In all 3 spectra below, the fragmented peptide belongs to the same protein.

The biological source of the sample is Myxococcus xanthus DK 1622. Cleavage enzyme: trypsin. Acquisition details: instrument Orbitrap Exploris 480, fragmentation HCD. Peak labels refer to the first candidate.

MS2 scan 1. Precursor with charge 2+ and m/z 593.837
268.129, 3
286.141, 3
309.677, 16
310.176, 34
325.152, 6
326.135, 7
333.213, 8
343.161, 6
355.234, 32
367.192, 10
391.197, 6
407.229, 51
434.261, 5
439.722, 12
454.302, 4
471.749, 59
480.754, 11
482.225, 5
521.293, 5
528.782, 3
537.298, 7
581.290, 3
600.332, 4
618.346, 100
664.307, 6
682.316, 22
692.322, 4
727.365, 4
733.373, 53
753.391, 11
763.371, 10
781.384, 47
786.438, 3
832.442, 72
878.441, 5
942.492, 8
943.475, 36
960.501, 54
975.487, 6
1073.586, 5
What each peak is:
y(3) +VSK 333.213
y(4) +T 434.261
y(5) +S 521.293
y(6) +P 618.346
y(6) 2+ 309.677
y(7) +D 733.373
y(7) 2+ 367.192
y(8) +V 832.442
y(9) +Q 960.501
y(9) 2+ 480.754
y(10) +L 1073.586
y(10) 2+ 537.298
b(3) +LLQ 355.234
b(4) +V 454.302
y(6)-H2O 600.332
y(9)-H2O 942.492
y(9)-NH3 943.475
y(9)-H2O 2+ 471.749
y(10)-NH3 2+ 528.782
int. PST-H2O 268.129
int. PST 286.141
int. QVD 343.161
Best hit: LLQVDPSTVSK
Conf.: 99%

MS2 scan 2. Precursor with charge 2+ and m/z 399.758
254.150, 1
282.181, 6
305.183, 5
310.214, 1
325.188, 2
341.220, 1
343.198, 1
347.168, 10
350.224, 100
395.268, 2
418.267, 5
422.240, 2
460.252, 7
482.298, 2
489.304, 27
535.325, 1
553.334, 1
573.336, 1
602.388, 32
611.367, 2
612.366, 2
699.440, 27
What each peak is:
y(3) +SAK 305.183
y(4) +L 418.267
y(5) +A 489.304
y(6) +L 602.388
y(7) +P 699.440
y(7) 2+ 350.224
b(3) +VPL 310.214
y(7)-H2O 2+ 341.220
int. PLA 282.181
int. ALSA 343.198
int. PLAL 395.268
int. PLALS 482.298
int. PLALSA 553.334
Best hit: VPLALSAK
Conf.: 99%

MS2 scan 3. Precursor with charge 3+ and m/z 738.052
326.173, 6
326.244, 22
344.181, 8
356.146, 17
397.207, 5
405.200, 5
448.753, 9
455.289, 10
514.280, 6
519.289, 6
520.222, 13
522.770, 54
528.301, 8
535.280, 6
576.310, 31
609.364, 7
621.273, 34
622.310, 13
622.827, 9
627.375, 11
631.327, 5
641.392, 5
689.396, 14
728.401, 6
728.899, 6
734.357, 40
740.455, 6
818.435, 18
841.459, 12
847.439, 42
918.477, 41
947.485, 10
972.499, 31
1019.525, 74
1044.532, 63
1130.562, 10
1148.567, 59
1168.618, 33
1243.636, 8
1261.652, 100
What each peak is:
y(5) 519.289
y(6) +G 576.310
y(7) +L 689.396
y(8) +E 818.435
y(9) +E 947.485
y(10) +P 1044.532
y(10) 2+ 522.770
b(7) 841.459
b(8) +M 972.499
b(9) 2+ +P 535.280
b(10) +V 1168.618
b(15) 2+ 847.439
b(19) 2+ 1019.525
int. VPE 326.173
int. PEE 356.146
Best hit: TFLITHQMPVPEELGSGTVR
Conf.: 99%
Looks chimeric with: VILETALLTDEEK, charge 2, m/z 737.41; its peaks: b(3) 326.244, y(3) 405.200, b(4) 455.289, y(4) 520.222, y(5) 621.273, b(6) 627.375, y(6) 734.357, b(7) 740.455, y(8) 918.477, y(10) 1148.567, y(11) 1261.652

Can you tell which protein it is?
DNA-binding response regulator (MXAN_1093, Q1DDC0).

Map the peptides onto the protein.
LLQVDPSTVSK (22-32), TFLITHQMPVPEELGSGTVR (58-77), VPLALSAK (193-200).

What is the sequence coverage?
39 out of 201 residues (19%).